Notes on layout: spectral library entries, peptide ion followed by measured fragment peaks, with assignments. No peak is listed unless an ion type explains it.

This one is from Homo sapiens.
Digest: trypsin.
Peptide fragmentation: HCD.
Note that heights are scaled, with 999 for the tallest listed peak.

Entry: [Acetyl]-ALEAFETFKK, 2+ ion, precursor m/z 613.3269
m=120.081 i=455 <immonium F>
m=129.102 i=809 <y1-H2O>
m=130.086 i=207 <y1-NH3>
m=147.113 i=209 <y1>
m=191.118 i=87 <internal-AF-CO>
m=199.145 i=97 <a2>
m=215.139 i=359 <internal-LE-CO>
m=219.113 i=67 <internal-AF>
m=221.127 i=40 <internal-TF-CO>
m=225.124 i=39 <internal-LE-H2O>
m=227.139 i=909 <b2>
m=243.134 i=999 <internal-LE>
m=249.122 i=68 <internal-TF>
m=275.207 i=231 <y2>
m=276.171 i=307 <internal-FK>
m=277.119 i=200 <internal-FE>
m=314.173 i=86 <internal-LEA>
m=348.156 i=91 <internal-EAF>
m=356.182 i=694 <b3>
m=360.154 i=197 <internal-FET-H2O>
m=378.166 i=207 <internal-FET>
m=422.277 i=176 <y3>
m=427.218 i=298 <b4>
m=491.256 i=226 <y8-H2O++>
m=523.325 i=553 <y4>
m=634.351 i=66 <y5-H2O>
m=652.371 i=356 <y5>
m=799.437 i=599 <y6>
m=852.465 i=75 <y7-H2O>
m=870.473 i=957 <y7>
m=981.507 i=188 <y8-H2O>
m=999.513 i=539 <y8>
ID confidence: near certain, 99%

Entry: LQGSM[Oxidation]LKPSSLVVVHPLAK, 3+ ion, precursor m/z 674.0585
m=147.112 i=53 <y1>
m=183.148 i=50 <internal-PL-CO>
m=211.143 i=58 <internal-PL>
m=214.154 i=50 <a2>
m=218.149 i=140 <y2>
m=225.123 i=190 <b2-NH3>
m=235.118 i=74 <internal-HP>
m=237.133 i=57 <internal-VH>
m=242.149 i=345 <b2>
m=242.185 i=104 <internal-LK>
m=272.123 i=50 <internal-PSS>
m=274.084 i=86 <internal-GSM[Oxidation]-H2O>
m=282.180 i=90 <internal-PLA>
m=292.095 i=314 <internal-GSM[Oxidation]>
m=299.171 i=64 <b3>
m=331.232 i=78 <y3>
m=336.201 i=107 <internal-VVH>
m=382.243 i=70 <y7++>
m=385.206 i=81 <internal-PSSL>
m=405.179 i=148 <internal-GSM[Oxidation]L>
m=410.275 i=50 <y4-H2O>
m=428.285 i=999 <y4>
m=484.273 i=66 <internal-PSSLV>
m=565.344 i=328 <y5>
m=583.345 i=66 <internal-PSSLVV>
m=623.880 i=57 <y12++>
m=664.412 i=348 <y6>
m=687.920 i=60 <y13++>
m=763.480 i=524 <y7>
m=774.417 i=69 <b7>
m=858.010 i=105 <y17-CH4SO++>
m=858.512 i=143 <y17-CH4SO++ M+1>
m=862.548 i=320 <y8>
m=890.010 i=266 <y17++>
m=945.524 i=74 <y18-NH3++>
m=975.635 i=51 <y9>
m=1045.537 i=54 <b10>
m=1149.696 i=56 <y11>
m=1158.616 i=63 <b11>
m=1246.747 i=633 <y12>
ID confidence: near certain, 99%

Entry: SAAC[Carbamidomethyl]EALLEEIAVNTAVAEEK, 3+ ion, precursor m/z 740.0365
m=102.055 i=517 <immonium E>
m=129.102 i=362 <y1-H2O>
m=130.086 i=144 <y1-NH3>
m=131.081 i=237 <a2>
m=133.043 i=150 <immonium C(cam)>
m=143.118 i=245 <internal-AV-CO>
m=147.112 i=281 <y1>
m=159.076 i=390 <b2>
m=171.112 i=207 <internal-AV>
m=185.128 i=219 <internal-AL>
m=212.103 i=162 <b3-H2O>
m=215.139 i=188 <internal-LE-CO>
m=216.098 i=172 <internal-NT>
m=230.113 i=133 <b3>
m=243.133 i=226 <internal-LE>
m=258.144 i=202 <y2-H2O>
m=259.092 i=275 <internal-EE>
m=276.155 i=279 <y2>
m=361.117 i=245 <internal-AC[Carbamidomethyl]E>
m=372.177 i=148 <internal-LEE>
m=387.188 i=153 <y3-H2O>
m=405.194 i=136 <y3>
m=476.234 i=570 <y4>
m=572.208 i=220 <b6-H2O>
m=575.302 i=323 <y5>
m=590.222 i=225 <b6>
m=646.342 i=446 <y6>
m=685.294 i=290 <b7-H2O>
m=703.306 i=395 <b7>
m=747.384 i=424 <y7>
m=816.391 i=282 <b8>
m=843.420 i=177 <y8-H2O>
m=844.410 i=280 <y8-NH3>
m=861.431 i=999 <y8>
m=945.435 i=279 <b9>
m=960.498 i=598 <y9>
m=1014.503 i=158 <y10-NH3>
m=1031.535 i=682 <y10>
m=1074.476 i=450 <b10>
ID confidence: near certain, 99%

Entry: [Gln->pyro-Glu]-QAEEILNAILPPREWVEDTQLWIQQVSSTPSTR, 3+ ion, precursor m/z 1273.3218
m=175.118 i=55 <y1>
m=259.092 i=60 <internal-EE>
m=299.172 i=49 <internal-LNA>
m=312.119 i=50 <b3>
m=441.160 i=277 <b4>
m=460.251 i=738 <y4>
m=554.246 i=481 <b5>
m=561.296 i=181 <y5>
m=648.330 i=230 <y6>
m=667.332 i=100 <b6>
m=735.362 i=473 <y7>
m=834.424 i=229 <y8>
m=852.409 i=999 <b8>
m=948.452 i=55 <b9-NH3>
m=962.483 i=106 <y9>
m=965.488 i=225 <b9>
m=1090.545 i=229 <y10>
m=1203.612 i=82 <y11>
m=1371.677 i=238 <y12-H2O>
m=1389.698 i=96 <y12>
ID confidence: near certain, 99%

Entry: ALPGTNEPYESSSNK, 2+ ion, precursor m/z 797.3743
m=127.087 i=63 <internal-PG-CO>
m=129.102 i=171 <y1-H2O>
m=136.076 i=113 <immonium Y>
m=147.113 i=62 <y1>
m=155.081 i=187 <internal-PG>
m=157.133 i=208 <a2>
m=185.128 i=53 <b2>
m=216.098 i=40 <internal-TN>
m=238.118 i=44 <internal-PGT-H2O>
m=244.093 i=42 <internal-NE>
m=244.128 i=46 <y2-NH3>
m=256.129 i=128 <internal-PGT>
m=261.156 i=58 <y2>
m=348.188 i=58 <y3>
m=370.172 i=105 <internal-PGTN>
m=435.219 i=87 <y4>
m=499.215 i=274 <internal-PGTNE>
m=522.252 i=166 <y5>
m=651.296 i=62 <y6>
m=696.307 i=240 <y13-H2O++>
m=705.312 i=999 <y13++>
m=814.361 i=47 <y7>
m=893.399 i=41 <y8-H2O>
m=894.389 i=39 <y8-NH3>
m=911.410 i=708 <y8>
m=1022.442 i=48 <y9-H2O>
m=1040.452 i=98 <y9>
m=1154.499 i=98 <y10>
m=1255.540 i=61 <y11>
m=1312.565 i=88 <y12>
m=1409.621 i=61 <y13>
ID confidence: near certain, 99%

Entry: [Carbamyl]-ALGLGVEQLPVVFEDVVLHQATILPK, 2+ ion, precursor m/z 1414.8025
m=197.128 i=97 <internal-PV>
m=228.134 i=249 <b2>
m=240.098 i=87 <internal-EQ-H2O>
m=242.150 i=98 <internal-QL>
m=244.165 i=308 <y2>
m=258.109 i=132 <internal-EQ>
m=270.182 i=62 <internal-LGV>
m=285.155 i=723 <b3>
m=286.141 i=68 <internal-GVE>
m=296.197 i=90 <internal-PVV>
m=327.203 i=75 <internal-GLGV>
m=341.218 i=150 <internal-LGLG>
m=357.249 i=100 <y3>
m=371.193 i=71 <internal-EQL>
m=398.239 i=493 <b4>
m=414.198 i=108 <internal-GVEQ>
m=455.260 i=807 <b5>
m=554.328 i=321 <b6>
m=642.416 i=82 <y6>
m=683.371 i=63 <b7>
m=687.334 i=95 <internal-PVVFED>
m=770.478 i=85 <y7>
m=907.540 i=238 <y8>
m=924.511 i=119 <b9>
m=1020.617 i=135 <y9>
m=1119.688 i=83 <y10>
m=1609.877 i=155 <y14>
m=1905.078 i=999 <y17>
ID confidence: near certain, 99%